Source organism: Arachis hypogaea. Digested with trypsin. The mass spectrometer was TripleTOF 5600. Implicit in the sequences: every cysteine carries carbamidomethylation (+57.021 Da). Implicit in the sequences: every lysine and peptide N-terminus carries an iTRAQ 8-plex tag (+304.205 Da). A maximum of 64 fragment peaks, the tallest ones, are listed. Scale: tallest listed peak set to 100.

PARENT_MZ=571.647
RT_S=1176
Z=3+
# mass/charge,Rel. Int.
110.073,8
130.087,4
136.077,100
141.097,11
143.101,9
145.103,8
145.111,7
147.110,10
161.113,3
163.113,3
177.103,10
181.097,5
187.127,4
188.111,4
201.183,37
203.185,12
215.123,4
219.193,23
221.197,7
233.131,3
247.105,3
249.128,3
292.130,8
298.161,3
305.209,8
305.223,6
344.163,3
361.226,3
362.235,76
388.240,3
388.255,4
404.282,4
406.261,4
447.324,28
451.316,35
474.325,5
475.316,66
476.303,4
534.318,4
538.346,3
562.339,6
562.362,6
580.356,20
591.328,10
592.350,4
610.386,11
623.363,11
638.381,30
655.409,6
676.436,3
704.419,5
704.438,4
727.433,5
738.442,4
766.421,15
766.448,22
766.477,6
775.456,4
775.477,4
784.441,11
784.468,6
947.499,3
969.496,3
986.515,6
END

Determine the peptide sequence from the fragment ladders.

The precursor ion at m/z 571.647 carries charge 3+, so its neutral mass is 1711.919 Da.

Starting from water plus a proton (19.018), the y series reads from the C-terminus:
y1 451.316: +432.298 = K(+304.21)
y2 580.356: +129.040 = E
y3 727.433: +147.077 = F
y4 784.441: +57.008 = G
y5 947.499: +163.058 = Y
Gap from the last y ion to MH+: 765.43 = an open gap

With a proton (1.007) as the starting point, the b ladder from the N-terminus reads:
b1 362.235: +361.228 = G with the terminal +304.21
b2 475.316: +113.081 = L/I
b3 638.381: +163.065 = Y
b4 766.448: +128.067 = Q
b6 986.515: +220.067 = a gap (could be G + Y, in either order)
Mass difference, last b ion to MH+ minus H2O: 708.40 = an open gap

Assigned peptide GIYQYGFEK, theoretical mass 1711.939 Da. The mass differences alone cannot distinguish L from I.

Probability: 0.99
Fragment assignments: 451.316: y1, 580.356: y2, 727.433: y3, 784.441: y4, 947.499: y5, 362.235: b1, 475.316: b2, 638.381: b3, 766.448: b4, 986.515: b6, 562.339: y2-H2O, 969.496: b6-NH3, 447.324: a2, 610.386: a3, 738.442: a4, 292.130: int YQ, 136.077: immonium Y, 305.209: cleaved tag